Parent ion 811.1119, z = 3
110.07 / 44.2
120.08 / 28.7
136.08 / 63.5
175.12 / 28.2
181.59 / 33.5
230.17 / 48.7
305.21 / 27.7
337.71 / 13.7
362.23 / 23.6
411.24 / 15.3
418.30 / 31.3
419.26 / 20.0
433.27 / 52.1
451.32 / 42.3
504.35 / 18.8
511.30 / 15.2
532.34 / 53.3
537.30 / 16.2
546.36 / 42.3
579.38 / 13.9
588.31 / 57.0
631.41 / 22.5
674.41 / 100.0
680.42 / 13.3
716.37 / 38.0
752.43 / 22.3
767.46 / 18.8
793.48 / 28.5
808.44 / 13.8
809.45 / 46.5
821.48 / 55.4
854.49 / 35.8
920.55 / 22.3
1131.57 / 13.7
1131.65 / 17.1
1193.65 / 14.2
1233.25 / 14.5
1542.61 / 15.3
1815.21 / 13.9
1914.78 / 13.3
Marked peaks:
m/z 110.07: H immonium
m/z 120.08: F immonium
m/z 136.08: Y immonium
m/z 305.21: intact tag
m/z 362.23: b1
m/z 433.27: b2
m/z 451.32: y1
m/z 546.36: b3
m/z 579.38: y2
m/z 674.41: b4
m/z 680.42: y3
m/z 767.46: y4
m/z 821.48: b5
m/z 854.49: y5
m/z 920.55: b6
m/z 1131.65: b8-H2O
Likeliest peptide: [+304.2071]-GAIQFVTQYQHSSTQK[+304.2071] (99%)
Modifications: a TMTpro tag on the N-terminus and a TMTpro tag on K16 | Formula: C96[13C]14H173N25[15N]4O32 | Monoisotopic mass: 2430.3153 Da | Precursor mass error: -0.6 ppm | Share of listed intensity explained: 50% | Source protein: Protein transport protein Sec23B (Sec23b, Q9D662) | Protein positions: 479-494 | Measured neutral mass: 2430.314 Da | Order not shown by the fragments: T7-H11

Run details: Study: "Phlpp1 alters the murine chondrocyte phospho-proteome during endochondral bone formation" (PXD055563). Source organism: Mus musculus. Recorded for this sample: material: chondrocytes; extract: total protein (unenriched); fraction: 04. Protease for the digest: trypsin. Analysis was carried out on Orbitrap Fusion Lumos.